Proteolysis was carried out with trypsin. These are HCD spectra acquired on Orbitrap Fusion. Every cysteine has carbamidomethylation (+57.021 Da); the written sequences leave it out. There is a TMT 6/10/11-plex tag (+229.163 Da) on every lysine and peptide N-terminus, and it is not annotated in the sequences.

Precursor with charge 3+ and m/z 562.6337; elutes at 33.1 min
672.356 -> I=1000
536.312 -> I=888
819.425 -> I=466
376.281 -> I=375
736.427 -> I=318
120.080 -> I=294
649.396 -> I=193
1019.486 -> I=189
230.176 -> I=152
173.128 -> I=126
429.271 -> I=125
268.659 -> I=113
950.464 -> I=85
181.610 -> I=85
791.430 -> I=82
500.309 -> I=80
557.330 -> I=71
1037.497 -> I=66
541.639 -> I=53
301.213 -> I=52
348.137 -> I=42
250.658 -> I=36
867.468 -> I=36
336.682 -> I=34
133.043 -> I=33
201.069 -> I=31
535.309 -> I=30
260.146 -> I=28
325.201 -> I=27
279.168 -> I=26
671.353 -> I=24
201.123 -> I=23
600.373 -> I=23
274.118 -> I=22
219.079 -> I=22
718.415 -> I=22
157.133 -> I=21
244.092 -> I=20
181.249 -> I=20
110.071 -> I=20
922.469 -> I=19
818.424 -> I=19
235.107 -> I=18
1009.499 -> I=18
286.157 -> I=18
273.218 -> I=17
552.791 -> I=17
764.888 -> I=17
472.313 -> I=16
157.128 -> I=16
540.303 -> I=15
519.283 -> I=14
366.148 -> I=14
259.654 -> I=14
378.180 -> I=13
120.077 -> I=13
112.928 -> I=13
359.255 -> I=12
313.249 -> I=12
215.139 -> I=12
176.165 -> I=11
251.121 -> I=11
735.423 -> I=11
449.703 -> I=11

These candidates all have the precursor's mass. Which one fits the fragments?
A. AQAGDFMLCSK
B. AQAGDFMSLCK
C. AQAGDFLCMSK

B
b and y ions matched: 10 for A, 15 for B and 8 for C.

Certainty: very strong
Explained peaks:
376.281	y1+
536.312	y2+
268.659	y2++
649.396	y3+
325.201	y3++
736.427	y4+
867.468	y5+
301.213	b1+
429.271	b2+
500.309	b3+
557.330	b4+
672.356	b5+
819.425	b6+
950.464	b7+
1037.497	b8+
359.255	y1-NH3+
519.283	y2-NH3+
260.146	y2-NH3++
718.415	y4-H2O+
540.303	b4-NH3+
1019.486	b8-H2O+
273.218	a1+
472.313	a3+
791.430	a6+
922.469	a7+
1009.499	a8+
173.128	int(SL-CO)
201.123	int(SL)
244.092	int(AGD)
120.080	imm F
133.043	imm C(cam)